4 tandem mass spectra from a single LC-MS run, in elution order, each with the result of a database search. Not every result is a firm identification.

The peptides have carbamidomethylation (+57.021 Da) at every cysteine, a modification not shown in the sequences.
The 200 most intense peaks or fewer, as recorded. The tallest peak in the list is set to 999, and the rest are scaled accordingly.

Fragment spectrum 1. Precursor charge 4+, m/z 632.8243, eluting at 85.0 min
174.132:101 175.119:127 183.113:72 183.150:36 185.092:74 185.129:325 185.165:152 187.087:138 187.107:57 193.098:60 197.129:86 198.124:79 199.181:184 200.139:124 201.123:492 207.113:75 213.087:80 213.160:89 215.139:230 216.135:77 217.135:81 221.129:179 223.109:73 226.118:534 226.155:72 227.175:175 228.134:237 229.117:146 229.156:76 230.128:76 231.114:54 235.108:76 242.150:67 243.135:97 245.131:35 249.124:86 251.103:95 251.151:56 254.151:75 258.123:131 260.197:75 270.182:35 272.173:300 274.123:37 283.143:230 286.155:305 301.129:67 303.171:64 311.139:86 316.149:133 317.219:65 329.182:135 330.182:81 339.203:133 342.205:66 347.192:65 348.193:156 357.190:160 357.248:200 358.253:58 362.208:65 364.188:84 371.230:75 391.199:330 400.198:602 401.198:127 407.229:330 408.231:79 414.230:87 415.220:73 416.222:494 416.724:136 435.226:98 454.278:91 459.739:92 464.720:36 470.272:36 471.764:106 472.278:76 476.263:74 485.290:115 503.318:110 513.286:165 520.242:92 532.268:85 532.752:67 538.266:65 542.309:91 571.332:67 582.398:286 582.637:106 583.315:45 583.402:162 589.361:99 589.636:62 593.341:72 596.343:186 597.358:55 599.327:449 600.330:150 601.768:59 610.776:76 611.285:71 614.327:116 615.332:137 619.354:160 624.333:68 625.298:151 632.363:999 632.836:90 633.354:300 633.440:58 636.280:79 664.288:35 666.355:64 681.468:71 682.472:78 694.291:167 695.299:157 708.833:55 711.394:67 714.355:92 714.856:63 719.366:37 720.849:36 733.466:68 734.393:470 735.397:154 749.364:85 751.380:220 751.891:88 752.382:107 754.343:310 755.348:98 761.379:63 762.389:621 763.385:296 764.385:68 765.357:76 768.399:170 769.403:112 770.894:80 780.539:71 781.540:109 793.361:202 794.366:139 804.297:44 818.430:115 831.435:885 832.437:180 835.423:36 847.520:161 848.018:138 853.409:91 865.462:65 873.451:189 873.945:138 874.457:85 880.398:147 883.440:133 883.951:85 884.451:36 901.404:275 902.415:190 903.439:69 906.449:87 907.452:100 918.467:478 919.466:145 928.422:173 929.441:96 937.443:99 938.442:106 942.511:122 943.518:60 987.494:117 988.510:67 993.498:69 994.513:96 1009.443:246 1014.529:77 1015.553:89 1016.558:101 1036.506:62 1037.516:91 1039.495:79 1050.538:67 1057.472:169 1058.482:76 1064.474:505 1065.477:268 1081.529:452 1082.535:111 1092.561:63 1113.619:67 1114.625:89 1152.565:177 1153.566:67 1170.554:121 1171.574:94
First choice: RQTGVGYPQISAVLECGDAAHGLK as its M+1 isotope - 0.90
Theoretical neutral mass: 2526.2649 Da
Ions assigned: 260.197 y2 | 317.219 y3 | 347.192 y7-H2O 2+ | 454.278 y4 | 464.720 y9 2+ | 520.242 y10-H2O 2+ | 542.309 b5 | 571.332 a6 | 596.343 y6 | 599.327 b6 | 600.330 b6 M+1 | 714.355 y14 2+ | 714.856 y14 2+ M+1 | 734.393 a7 | 735.397 a7 M+1 | 751.380 y8-NH3 | 752.382 y8-NH3 M+1 | 762.389 b7 | 768.399 y8 | 769.403 y8 M+1 | 770.894 y15 2+ | 883.440 y17 2+ | 928.422 y9 | 987.494 b9 | 993.498 y19 2+ | 1037.516 b20 2+ | 1057.472 y10 | 1058.482 y10 M+1 | 1152.565 y11-H2O | 1153.566 y11-H2O M+1 | 1170.554 y11

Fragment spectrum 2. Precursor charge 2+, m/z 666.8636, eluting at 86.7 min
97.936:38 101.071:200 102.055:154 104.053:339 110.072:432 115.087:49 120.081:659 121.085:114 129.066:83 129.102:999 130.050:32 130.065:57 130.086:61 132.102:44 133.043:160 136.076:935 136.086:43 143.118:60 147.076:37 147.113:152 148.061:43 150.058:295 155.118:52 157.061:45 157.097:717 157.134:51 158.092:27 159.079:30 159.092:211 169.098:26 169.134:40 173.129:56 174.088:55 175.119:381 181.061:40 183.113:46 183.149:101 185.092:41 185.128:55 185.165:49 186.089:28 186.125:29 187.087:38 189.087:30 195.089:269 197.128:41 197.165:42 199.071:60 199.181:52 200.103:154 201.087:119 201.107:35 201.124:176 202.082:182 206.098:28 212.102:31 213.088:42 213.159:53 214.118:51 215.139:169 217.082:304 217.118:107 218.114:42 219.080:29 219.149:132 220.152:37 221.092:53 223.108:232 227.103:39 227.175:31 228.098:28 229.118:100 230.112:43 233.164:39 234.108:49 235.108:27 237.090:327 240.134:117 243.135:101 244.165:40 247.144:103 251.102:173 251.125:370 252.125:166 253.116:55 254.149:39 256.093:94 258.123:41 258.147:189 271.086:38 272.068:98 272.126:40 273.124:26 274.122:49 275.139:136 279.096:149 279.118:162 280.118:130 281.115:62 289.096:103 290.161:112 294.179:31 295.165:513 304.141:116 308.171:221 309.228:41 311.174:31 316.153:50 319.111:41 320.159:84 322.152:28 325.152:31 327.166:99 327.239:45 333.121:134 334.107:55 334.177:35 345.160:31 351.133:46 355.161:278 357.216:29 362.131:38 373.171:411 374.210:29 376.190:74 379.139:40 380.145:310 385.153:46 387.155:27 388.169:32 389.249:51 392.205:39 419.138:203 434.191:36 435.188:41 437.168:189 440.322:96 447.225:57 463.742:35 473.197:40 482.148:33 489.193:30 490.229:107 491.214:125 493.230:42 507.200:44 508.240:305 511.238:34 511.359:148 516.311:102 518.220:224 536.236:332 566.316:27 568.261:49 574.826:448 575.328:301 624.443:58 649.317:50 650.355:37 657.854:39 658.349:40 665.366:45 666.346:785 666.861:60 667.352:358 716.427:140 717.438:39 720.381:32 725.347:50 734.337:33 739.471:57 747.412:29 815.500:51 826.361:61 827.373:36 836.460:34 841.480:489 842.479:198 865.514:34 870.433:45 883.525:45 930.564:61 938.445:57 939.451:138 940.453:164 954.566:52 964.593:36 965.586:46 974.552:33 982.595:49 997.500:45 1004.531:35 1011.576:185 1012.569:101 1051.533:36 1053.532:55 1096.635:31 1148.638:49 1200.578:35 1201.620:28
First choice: KVVLALDGSVNSM - 0.90
Theoretical neutral mass: 1331.7119 Da
Termini: one end was not made by the enzyme
Ions assigned: 104.053 imm M | 150.058 y1 | 219.080 y2-H2O | 237.090 y2 | 309.228 b3-H2O | 327.239 b3 | 333.121 y3-H2O | 334.107 y3-NH3 | 351.133 y3 | 440.322 b4 | 511.359 b5 | 624.443 b6 | 657.854 p-H2O 2+ | 658.349 p-NH3 2+ | 666.861 p 2+ | 739.471 b7 | 865.514 b9-H2O | 883.525 b9 | 982.595 b10 | 1096.635 b11

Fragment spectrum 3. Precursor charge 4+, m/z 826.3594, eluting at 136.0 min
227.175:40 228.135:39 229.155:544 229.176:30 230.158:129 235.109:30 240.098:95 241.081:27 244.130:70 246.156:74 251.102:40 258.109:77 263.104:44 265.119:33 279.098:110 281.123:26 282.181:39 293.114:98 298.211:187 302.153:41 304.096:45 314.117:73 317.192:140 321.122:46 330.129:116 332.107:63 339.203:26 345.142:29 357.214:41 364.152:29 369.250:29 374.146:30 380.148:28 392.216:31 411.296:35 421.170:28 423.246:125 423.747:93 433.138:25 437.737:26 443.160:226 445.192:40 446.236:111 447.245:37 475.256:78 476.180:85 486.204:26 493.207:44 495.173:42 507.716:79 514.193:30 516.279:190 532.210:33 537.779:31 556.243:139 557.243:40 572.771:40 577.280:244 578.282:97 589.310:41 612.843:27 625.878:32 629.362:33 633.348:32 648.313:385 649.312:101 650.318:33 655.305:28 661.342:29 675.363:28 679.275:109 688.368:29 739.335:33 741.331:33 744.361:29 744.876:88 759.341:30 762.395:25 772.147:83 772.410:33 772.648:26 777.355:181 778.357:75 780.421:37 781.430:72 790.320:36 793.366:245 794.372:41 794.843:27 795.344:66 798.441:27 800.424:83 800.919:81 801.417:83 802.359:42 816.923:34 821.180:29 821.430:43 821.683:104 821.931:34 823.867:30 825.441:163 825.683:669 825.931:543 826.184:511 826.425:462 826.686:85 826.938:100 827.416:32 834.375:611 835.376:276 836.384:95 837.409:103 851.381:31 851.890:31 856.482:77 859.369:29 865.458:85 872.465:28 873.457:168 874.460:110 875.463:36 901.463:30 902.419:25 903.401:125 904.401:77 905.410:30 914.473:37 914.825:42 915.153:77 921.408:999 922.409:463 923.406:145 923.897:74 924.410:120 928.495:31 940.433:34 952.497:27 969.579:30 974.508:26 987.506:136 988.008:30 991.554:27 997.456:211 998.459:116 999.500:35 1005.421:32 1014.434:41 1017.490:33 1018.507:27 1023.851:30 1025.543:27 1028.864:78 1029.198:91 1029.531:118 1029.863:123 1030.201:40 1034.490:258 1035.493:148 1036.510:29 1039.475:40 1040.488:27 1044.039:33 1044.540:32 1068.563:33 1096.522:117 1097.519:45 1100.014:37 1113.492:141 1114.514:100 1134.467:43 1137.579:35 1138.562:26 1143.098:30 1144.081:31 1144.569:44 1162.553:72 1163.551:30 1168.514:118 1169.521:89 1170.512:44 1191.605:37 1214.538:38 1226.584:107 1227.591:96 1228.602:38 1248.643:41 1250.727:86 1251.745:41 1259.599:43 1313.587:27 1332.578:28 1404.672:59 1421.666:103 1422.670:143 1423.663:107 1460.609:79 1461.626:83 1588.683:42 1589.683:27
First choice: AMVDDFPLCVHMVSDEYEQLSGEAMEAAR as its M+2 isotope - 0.55; else AMVDDFPLCVHMVSDEYEQ[Deamidated]LSGEAMEAAR as its M+1 isotope - 0.35
Either deamidation, or the instrument picked a heavier isotope.
Ions assigned (first sequence): 240.098 internal-GEA-H2O | 246.156 y2 | 258.109 internal-GEA | 302.153 b3 | 317.192 y3 | 330.129 internal-VDD | 332.107 internal-SDE | 345.142 internal-SGEA | 421.170 internal-YEQ | 446.236 y4 | 495.173 internal-SDEY | 514.193 b5-H2O | 532.210 b5 | 572.771 y11-H2O 2+ | 577.280 y5 | 578.282 y5 M+1 | 648.313 y6 | 649.312 y6 M+1 | 650.318 y6 M+2 | 679.275 b6 | 759.341 y7-H2O | 777.355 y7 | 778.357 y7 M+1 | 834.375 y8 | 835.376 y8 M+1 | 836.384 y8 M+2 | 859.369 b15 2+ | 903.401 y9-H2O | 904.401 y9-H2O M+1 | 905.410 y9-H2O M+2 | 921.408 y9 | 922.409 y9 M+1 | 923.406 y9 M+2 | 923.897 b16 2+ | 924.410 y9 M+3 | 1005.421 b17 2+ | 1034.490 y10 | 1035.493 y10 M+1 | 1162.553 y11 | 1163.551 y11 M+1

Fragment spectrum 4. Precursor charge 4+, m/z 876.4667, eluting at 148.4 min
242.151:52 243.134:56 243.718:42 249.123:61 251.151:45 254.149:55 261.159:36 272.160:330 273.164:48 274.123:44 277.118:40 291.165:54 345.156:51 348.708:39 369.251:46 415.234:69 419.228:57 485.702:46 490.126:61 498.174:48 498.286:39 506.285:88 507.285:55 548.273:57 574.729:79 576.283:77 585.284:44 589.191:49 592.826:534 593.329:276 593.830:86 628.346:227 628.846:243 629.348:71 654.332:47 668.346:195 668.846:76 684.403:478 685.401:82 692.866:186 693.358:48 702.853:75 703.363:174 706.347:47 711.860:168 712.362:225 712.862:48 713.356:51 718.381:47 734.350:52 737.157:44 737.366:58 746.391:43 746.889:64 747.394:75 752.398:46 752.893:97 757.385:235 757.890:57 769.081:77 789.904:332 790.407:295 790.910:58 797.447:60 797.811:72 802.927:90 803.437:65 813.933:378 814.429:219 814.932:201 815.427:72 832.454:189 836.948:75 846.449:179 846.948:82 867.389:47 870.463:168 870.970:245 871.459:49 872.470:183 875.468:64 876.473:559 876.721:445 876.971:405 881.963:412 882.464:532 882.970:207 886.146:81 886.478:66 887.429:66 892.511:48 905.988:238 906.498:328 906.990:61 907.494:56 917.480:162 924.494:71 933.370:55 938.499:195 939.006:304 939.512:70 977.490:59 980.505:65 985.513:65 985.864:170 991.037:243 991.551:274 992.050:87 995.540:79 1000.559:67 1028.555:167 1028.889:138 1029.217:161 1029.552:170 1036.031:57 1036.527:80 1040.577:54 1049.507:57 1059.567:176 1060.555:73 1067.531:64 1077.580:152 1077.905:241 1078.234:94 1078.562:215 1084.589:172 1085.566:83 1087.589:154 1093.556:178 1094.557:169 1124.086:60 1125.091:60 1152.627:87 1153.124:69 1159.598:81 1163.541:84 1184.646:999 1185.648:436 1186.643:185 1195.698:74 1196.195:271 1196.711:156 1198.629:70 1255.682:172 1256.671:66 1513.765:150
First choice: SALFEWLHTLHSVGIALIEEAPSGMKPIAVER as its M+1 isotope - 0.99
Theoretical neutral mass: 3500.8490 Da
Ions assigned: 242.151 internal-GIA | 243.134 internal-IE | 249.123 internal-FE-CO | 251.151 internal-LH | 254.149 b3-H2O | 261.159 internal-LF | 272.160 b3 | 273.164 b3 M+1 | 277.118 internal-FE | 419.228 b4 | 548.273 b5 | 576.283 internal-LFEW | 592.826 y11 2+ | 593.329 y11 2+ M+1 | 593.830 y11 2+ M+2 | 628.346 y12 2+ | 628.846 y12 2+ M+1 | 629.348 y12 2+ M+2 | 668.346 b11 2+ | 668.846 b11 2+ M+1 | 684.403 y6 | 685.401 y6 M+1 | 692.866 y13 2+ | 702.853 b12-H2O 2+ | 711.860 b12 2+ | 712.362 b12 2+ M+1 | 712.862 b12 2+ M+2 | 734.350 b6 | 752.398 b13-H2O 2+ | 752.893 b13-H2O 2+ M+1 | 757.385 y14 2+ | 757.890 y14 2+ M+1 | 789.904 b14 2+ | 790.407 b14 2+ M+1 | 790.910 b14 2+ M+2 | 813.933 y15 2+ | 814.429 y15 2+ M+1 | 814.932 y15 2+ M+2 | 815.427 y15 2+ M+3 | 846.449 b15 2+ | 846.948 b15 2+ M+1 | 870.463 y16 2+ | 870.970 y16 2+ M+1 | 881.963 b16 2+ | 882.464 b16 2+ M+1 | 882.970 b16 2+ M+2 | 905.988 y17 2+ | 938.499 b17 2+ | 939.006 b17 2+ M+1 | 939.512 b17 2+ M+2 | 991.037 y19 2+ | 1000.559 y9 | 1028.555 y28 3+ | 1028.889 y28 3+ M+1 | 1029.217 y28 3+ M+2 | 1029.552 y28 3+ M+3 | 1040.577 y20 2+ | 1059.567 b19 2+ | 1067.531 b9-H2O | 1077.580 y29 3+ | 1077.905 y29 3+ M+1 | 1078.234 y29 3+ M+2 | 1078.562 y29 3+ M+3 | 1087.589 y10 | 1124.086 b20 2+ | 1152.627 y22 2+ | 1153.124 y22 2+ M+1 | 1159.598 b21 2+ | 1184.646 y11 | 1185.648 y11 M+1 | 1186.643 y11 M+2 | 1198.629 b10 | 1255.682 y12 | 1513.765 y14

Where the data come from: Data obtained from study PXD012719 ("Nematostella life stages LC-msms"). The biological source of the sample is Nematostella vectensis. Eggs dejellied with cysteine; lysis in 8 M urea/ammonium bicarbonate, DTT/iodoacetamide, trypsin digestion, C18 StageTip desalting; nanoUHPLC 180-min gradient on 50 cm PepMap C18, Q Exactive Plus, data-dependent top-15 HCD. The sample was digested using trypsin. Fragment ions were generated by HCD.